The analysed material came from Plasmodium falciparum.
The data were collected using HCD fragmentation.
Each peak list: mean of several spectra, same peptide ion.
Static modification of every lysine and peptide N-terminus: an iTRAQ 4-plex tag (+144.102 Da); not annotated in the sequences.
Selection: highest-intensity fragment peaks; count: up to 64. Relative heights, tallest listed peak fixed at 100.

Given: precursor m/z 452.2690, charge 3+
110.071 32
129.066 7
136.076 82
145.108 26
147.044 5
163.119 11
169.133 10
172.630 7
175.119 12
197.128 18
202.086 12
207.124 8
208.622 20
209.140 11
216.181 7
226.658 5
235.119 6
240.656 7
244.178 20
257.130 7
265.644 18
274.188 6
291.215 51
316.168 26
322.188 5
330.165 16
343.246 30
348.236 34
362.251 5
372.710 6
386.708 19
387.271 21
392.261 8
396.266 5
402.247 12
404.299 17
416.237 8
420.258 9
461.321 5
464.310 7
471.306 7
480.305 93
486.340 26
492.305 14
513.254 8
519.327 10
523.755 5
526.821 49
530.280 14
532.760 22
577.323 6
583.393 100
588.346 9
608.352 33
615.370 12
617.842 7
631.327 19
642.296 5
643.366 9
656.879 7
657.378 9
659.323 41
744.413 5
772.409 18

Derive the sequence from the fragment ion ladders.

With m/z 452.2690 and charge 3+, the precursor has a neutral mass of 1353.785 Da.

y-ion ladder, read starting at the C-terminus, from H2O plus a proton (19.018):
y1 175.119: +156.101 = R
y2 274.188: +99.069 = V
y3 387.271: +113.083 = L/I
y4 486.340: +99.069 = V
y5 583.393: +97.053 = P
How far from the last y ion to MH+? 771.40 = a gap that this step does not resolve

With a proton (1.007) as the starting point, the b ladder from the N-terminus reads:
b2 416.237: +415.230 = a gap that fits D + R, after taking off the terminal +144.10 (order open)
b3 530.280: +114.043 = N
b4 659.323: +129.043 = E
b5 772.409: +113.086 = L/I

Reading, N- to C-terminus: (415.230 Da)NELPVLVR (unresolved stretches are given as masses). I and L are not distinguished.

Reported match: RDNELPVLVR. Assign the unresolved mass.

Gap 415.230 -> (+144.10)-RD (415.230)
Calculated mass 1353.785 Da; observed 1353.785 Da.

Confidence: secure, 99%
Identified fragments: cleaved tag 145.108, y1 175.119, b2 2+ 208.622, b3-NH3 2+ 257.130, b3 2+ 265.644, y2 274.188, b4 2+ 330.165, b5 2+ 386.708, y3 387.271, b2 416.237, y4 486.340, b3-NH3 513.254, b3 530.280, y5 583.393, a4 631.327, b4-NH3 642.296, b4 659.323, a5 744.413, b5 772.409